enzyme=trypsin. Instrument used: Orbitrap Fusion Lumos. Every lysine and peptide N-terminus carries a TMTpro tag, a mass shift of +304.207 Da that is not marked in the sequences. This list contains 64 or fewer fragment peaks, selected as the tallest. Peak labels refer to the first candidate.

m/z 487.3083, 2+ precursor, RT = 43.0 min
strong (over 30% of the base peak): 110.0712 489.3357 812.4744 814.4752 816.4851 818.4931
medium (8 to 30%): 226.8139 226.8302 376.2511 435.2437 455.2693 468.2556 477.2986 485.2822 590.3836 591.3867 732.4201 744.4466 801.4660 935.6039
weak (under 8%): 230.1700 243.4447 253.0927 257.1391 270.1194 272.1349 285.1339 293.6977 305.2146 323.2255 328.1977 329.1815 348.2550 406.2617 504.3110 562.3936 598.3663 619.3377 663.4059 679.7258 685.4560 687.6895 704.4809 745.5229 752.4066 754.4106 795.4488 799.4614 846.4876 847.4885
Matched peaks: 272.1349 y3-17; 305.2146 intact tag; 348.2550 a1; 376.2511 b1; 468.2556 y5-17; 485.2822 y5; 489.3357 b2; 598.3663 y6; 685.4560 b4
Interpretation: AIPVGGR
Est. probability: 0.90
Mods: only the fixed ones | Theoretical neutral mass: 972.6041 Da | Backbone bonds with an ion: 3 of 6 | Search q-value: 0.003 | Neutral mass: 972.602 Da